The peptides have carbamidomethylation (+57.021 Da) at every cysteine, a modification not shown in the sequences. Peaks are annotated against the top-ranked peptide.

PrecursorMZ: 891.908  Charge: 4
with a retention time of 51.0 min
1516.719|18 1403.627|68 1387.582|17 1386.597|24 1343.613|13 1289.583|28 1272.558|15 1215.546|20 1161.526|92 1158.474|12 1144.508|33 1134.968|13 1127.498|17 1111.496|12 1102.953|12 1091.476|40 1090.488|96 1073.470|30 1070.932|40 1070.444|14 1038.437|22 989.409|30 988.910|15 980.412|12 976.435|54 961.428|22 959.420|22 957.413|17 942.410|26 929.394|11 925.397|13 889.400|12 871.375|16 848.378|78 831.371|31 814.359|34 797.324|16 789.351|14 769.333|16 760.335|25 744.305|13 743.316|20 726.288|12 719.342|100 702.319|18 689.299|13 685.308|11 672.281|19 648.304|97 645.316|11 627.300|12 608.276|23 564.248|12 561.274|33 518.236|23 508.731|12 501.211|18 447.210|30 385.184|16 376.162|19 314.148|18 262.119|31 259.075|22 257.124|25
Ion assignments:
y5+ 561.274
y6+ 648.304
y7+ 719.342
y8+ 848.378
y9+ 976.435
y10+ 1090.488
y11+ 1161.526
y12+ 1289.583
y13+ 1403.627
y13++ 702.319
y14+ 1516.719
y17++ 889.400
y19++ 961.428
y23++ 1111.496
b2+ 262.119
b3+ 376.162
b5+ 518.236
b7+ 689.299
b8+ 760.335
b9+ 831.371
b11+ 959.420
b13+ 1144.508
b14+ 1215.546
b15+ 1343.613
y10-NH3+ 1073.470
y12-NH3+ 1272.558
y13-NH3+ 1386.597
b5-NH3+ 501.211
b7-NH3+ 672.281
b8-NH3+ 743.316
b9-NH3+ 814.359
b10-NH3+ 871.375
b11-NH3+ 942.410
b13-NH3+ 1127.498
NAA internal 257.124
GQAQ internal 385.184
Shortlist:
- FNNAAGNAAGAGQAQSGGVGSSSSINQANQEASNGNTR: 0.99
Elemental formula: C139H222N52O59 | Matched intensity: 71% | Cleavages seen: 22 of 37 | Protein match: Uncharacterized protein (RvY_03855-1, A0A1D1UPJ0) | Protein positions: 57-94 | Organism: Ramazzottius varieornatus | Order taken from the database: F1-N2, G6-N7, G10-A11, G12-Q13, S16-V19, G20-S21, N34-R38

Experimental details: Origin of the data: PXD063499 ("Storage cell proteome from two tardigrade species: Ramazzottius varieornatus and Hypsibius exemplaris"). The study's record names Ramazzottius varieornatus and Hypsibius exemplaris. Sample conditions: material: storage cells; treatment: starved 48 h. The enzyme used for digestion was trypsin. Acquired on Orbitrap Exploris 480 with HCD.